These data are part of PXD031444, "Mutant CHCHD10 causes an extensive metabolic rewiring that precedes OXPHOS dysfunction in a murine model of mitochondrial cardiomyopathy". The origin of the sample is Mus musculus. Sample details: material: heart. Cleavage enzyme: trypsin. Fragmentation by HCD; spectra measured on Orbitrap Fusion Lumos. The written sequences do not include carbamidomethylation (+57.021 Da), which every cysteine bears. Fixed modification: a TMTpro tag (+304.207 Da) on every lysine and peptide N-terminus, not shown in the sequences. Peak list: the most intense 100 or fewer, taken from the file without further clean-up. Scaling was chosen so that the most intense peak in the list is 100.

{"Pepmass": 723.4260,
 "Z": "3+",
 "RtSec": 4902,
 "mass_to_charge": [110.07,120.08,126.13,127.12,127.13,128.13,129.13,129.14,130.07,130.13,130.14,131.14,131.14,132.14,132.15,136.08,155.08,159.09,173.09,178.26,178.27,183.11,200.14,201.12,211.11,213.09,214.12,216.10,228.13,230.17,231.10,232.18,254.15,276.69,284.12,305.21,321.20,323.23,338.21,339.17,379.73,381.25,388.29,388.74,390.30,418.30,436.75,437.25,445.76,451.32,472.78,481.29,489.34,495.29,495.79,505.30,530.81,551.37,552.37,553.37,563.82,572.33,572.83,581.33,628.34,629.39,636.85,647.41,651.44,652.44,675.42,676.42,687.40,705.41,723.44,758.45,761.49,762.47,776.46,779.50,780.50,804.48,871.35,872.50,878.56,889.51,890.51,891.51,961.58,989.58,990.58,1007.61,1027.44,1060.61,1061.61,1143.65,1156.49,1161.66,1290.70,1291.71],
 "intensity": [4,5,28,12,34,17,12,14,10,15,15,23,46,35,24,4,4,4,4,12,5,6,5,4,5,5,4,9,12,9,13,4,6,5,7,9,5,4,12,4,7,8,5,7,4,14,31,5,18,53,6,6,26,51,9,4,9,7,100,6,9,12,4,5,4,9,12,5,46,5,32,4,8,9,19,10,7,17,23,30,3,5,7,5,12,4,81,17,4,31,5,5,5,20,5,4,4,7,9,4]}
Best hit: LAWTNVATEVQVTK, confident, 99%
Molecular formula: C86[13C]14H164N20[15N]4O28
Error: +2.9 ppm
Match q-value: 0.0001
Protein: Titin (Ttn, A2ASS6)
Location: 23389-23402
Species: Mus musculus
Neutral mass: 2167.256 Da
Identified fragments: tag reporter at 126.13; tag reporter at 127.12; tag reporter at 127.13; tag reporter at 128.13; tag reporter at 129.13; tag reporter at 129.14; tag reporter at 130.13; tag reporter at 130.14; tag reporter at 131.14; tag reporter at 131.14; tag reporter at 132.14; tag reporter at 132.15; internal AT-H2O at 155.08; immonium W at 159.09; internal AT at 173.09; internal VT-H2O at 183.11; internal VQ-CO at 200.14; internal VT at 201.12; internal TE-H2O at 213.09; internal NV at 214.12; internal TN at 216.10; internal VQ at 228.13; internal TE at 231.10; y2²⁺ at 276.69; tag ion at 305.21; y4-H2O²⁺ at 381.25; a1 at 390.30; b1 at 418.30; y1 at 451.32; b2 at 489.34; y2 at 552.37; y2 iso1 at 553.37; a3 at 647.41; y3 at 651.44; y3 iso1 at 652.44; b3 at 675.42; b3 iso1 at 676.42; b4-H2O at 758.45; y4-H2O at 761.49; y4-NH3 at 762.47; b4 at 776.46; y4 at 779.50; y4 iso1 at 780.50; b5-H2O at 872.50; y5 at 878.56; b5 at 890.51; b5 iso1 at 891.51; a6 at 961.58; b6 at 989.58; b6 iso1 at 990.58; y6 at 1007.61; b7 at 1060.61; b7 iso1 at 1061.61; b8-H2O at 1143.65; b8 at 1161.66; b9 at 1290.70; b9 iso1 at 1291.71